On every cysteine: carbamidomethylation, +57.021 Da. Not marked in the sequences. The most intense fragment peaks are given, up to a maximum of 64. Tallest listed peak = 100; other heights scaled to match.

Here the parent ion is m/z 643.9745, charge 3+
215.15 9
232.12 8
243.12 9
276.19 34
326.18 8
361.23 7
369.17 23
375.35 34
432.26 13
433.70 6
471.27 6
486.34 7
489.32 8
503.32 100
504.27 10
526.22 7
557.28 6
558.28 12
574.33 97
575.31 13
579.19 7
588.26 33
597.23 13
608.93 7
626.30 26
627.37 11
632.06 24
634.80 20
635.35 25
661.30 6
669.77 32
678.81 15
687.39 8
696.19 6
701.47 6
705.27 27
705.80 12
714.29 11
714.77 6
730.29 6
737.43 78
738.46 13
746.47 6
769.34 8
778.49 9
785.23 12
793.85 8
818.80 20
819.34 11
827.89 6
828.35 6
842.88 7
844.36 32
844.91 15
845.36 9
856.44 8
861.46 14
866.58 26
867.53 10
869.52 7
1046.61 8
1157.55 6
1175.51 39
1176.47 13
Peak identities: 276.19 (y2 +TR), 375.35 (y3 +V), 503.32 (y4 +Q), 574.33 (y5 +A), 737.43 (y6 +Y), 369.17 (y6++), 866.58 (y7 +E), 433.70 (y7++), 526.22 (y9++ +GQ), 793.85 (y13++), 844.36 (y14++ +T), 243.12 (b2 +EL), 635.35 (b5 +TYK), 597.23 (b10++), 678.81 (b11++ +Y), 714.29 (b12++ +A), 778.49 (b13++ +Q), 827.89 (b14++ +V), 486.34 (y4-NH3), 326.18 (b3-H2O), 746.47 (b6-H2O), 861.46 (b7-H2O), 1175.51 (b10-H2O), 588.26 (b10-H2O++), 669.77 (b11-H2O++), 769.34 (b13-H2O++), 869.52 (b15-H2O++), 215.15 (a2), 705.80 (b12-NH3++ or b12-H2O++), 504.27 (y4 iso1), 575.31 (y5 iso1), 738.46 (y6 iso1), 867.53 (y7 iso1), 1176.47 (b10-H2O iso1)
Interpretation: ELTYKEDGQEYAQVTR (confidence 0.99)
Monoisotopic mass: 1928.9116 Da
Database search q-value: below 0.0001
Protein: Eukaryotic translation initiation factor 4C (AB1Y20_012736, A0AB34IIQ7)
Protein positions: 25-40
Protein's organism: Prymnesium parvum
Measured neutral mass: 1928.902 Da
Order not shown by the fragments: E1-L2, Y4-K5, E6-D7, G8-Q9, T15-R16

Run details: Source organism: Prymnesium parvum. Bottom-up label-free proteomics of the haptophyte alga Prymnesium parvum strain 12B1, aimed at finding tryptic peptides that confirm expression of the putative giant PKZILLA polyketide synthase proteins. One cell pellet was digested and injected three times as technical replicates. Recorded for this sample: strain: 12B1; material: lyophilized cell pellet; extract: tryptic peptides (urea/SDS lysate). Cleaved with trypsin. Which instrument and fragmentation? Orbitrap Fusion and CID. The fragment scans are low resolution (about ±0.5 m/z).